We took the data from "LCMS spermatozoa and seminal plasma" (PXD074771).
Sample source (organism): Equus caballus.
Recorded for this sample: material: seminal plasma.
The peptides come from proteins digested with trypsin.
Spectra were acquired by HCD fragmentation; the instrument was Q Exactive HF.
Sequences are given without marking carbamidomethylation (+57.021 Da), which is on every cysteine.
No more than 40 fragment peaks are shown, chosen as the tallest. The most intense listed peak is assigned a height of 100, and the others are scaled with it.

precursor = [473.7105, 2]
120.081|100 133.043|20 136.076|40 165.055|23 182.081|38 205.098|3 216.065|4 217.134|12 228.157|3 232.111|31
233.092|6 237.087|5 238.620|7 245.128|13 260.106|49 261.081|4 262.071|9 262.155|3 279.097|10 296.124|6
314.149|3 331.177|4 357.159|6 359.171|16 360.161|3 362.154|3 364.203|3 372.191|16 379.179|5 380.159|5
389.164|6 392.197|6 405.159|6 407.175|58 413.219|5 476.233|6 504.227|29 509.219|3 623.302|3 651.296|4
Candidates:
* CVFPFNY (prob. 95%)
Mods: only the fixed ones
Explained intensity: 79%
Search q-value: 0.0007
Annotated peaks: y1 = 182.081 | y2 = 296.124 | b2 = 260.106 | b3 = 407.175 | b4 = 504.227 | b5 = 651.296 | y2-17 = 279.097 | b3-18 = 389.164 | a1 = 133.043 | a2 = 232.111 | a3 = 379.179 | a4 = 476.233 | a5 = 623.302 | int. FP-28 = 217.134 | int. FP = 245.128 | int. PFN = 359.171 | int. FPF = 392.197 | immonium F = 120.081 | immonium Y = 136.076